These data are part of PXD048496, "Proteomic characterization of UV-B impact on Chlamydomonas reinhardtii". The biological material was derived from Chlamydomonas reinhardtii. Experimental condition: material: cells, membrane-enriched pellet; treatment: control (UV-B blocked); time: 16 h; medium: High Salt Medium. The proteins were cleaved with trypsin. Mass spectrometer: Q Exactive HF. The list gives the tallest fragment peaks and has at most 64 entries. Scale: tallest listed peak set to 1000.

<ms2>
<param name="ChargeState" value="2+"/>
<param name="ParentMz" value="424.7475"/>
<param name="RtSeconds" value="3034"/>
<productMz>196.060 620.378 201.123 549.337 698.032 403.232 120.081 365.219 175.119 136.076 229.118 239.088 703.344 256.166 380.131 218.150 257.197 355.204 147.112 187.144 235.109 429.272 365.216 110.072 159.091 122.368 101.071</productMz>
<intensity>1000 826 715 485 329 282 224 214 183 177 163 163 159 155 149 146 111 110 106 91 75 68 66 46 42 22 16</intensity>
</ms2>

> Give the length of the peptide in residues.
Length: 8 residues.

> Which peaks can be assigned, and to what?
y1: 147.112
y2: 218.150
y3: 365.219
y5: 549.337
y6: 620.378
b2: 229.118
a2: 201.123
int. LAA: 256.166
int. AAIF: 403.232
imm(F): 120.081

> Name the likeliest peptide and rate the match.
DLAAIFAK [0.99]

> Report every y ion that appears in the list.
y1, y2, y3, y5 and y6.

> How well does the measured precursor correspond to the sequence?
Using the theoretical m/z of 424.7475, one obtains an error of +0.1 ppm.

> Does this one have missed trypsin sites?
None present.

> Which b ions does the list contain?
b2.